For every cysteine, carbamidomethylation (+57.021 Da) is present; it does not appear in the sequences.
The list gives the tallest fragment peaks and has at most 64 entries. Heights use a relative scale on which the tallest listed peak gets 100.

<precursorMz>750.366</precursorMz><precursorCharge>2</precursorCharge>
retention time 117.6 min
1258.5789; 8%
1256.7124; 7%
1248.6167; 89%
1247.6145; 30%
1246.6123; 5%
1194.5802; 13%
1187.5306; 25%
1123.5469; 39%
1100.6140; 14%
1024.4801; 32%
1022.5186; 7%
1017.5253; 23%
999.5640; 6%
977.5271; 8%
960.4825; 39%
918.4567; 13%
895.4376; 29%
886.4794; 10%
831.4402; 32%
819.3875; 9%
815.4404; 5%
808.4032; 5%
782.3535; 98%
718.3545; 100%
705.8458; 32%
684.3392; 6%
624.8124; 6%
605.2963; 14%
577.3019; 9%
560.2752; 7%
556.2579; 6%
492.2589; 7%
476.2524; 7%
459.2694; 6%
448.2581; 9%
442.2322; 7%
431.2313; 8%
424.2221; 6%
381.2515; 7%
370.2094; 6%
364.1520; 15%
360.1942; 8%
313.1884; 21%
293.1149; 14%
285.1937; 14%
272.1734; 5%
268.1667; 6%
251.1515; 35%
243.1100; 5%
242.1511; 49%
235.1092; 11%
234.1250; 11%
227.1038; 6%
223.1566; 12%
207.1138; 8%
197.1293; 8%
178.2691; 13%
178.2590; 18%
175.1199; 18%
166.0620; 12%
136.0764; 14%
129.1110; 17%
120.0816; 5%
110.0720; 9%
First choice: AGLAYEIPEYAM[+15.9949]R
Estimated confidence: 99%
Modified residues: oxidation on M12 | Calculated monoisotopic mass: 1498.7126 Da | Bonds covered: 8 of 12 | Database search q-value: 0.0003 | Order not fixed by the main ion series: A1-L3, Y10-M12
Fragment ions: imm(Y) = 136.0764 | y1 = 175.1199 | b3 = 242.1511 | a4 = 285.1937 | b4 = 313.1884 | internal-AYE = 364.1520 | a5 = 448.2581 | b5 = 476.2524 | y4-CH4SO = 492.2589 | y4 = 556.2579 | a6 = 577.3019 | b6 = 605.2963 | y12-H2O^2+ = 705.8458 | y6-CH4SO = 718.3545 | y6 = 782.3535 | b8 = 815.4404 | y7-CH4SO = 831.4402 | y7 = 895.4376 | y8-CH4SO = 960.4825 | y8 = 1024.4801 | y9-CH4SO = 1123.5469 | y10-CH4SO = 1194.5802 | y10 = 1258.5789

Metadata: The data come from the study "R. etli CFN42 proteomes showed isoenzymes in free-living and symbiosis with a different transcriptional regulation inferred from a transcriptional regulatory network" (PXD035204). Organism of origin: Rhizobium etli CFN 42. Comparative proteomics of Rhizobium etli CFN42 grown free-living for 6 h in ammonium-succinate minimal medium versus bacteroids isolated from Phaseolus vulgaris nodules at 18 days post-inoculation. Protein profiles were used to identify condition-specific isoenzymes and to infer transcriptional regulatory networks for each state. Conditions of this sample: strain: CFN42; material: bacteroids from root nodules; setting: symbiosis with Phaseolus vulgaris; time: 18 days post-inoculation. The protease here was trypsin. Instrument used: LTQ. Fragmentation used: HCD.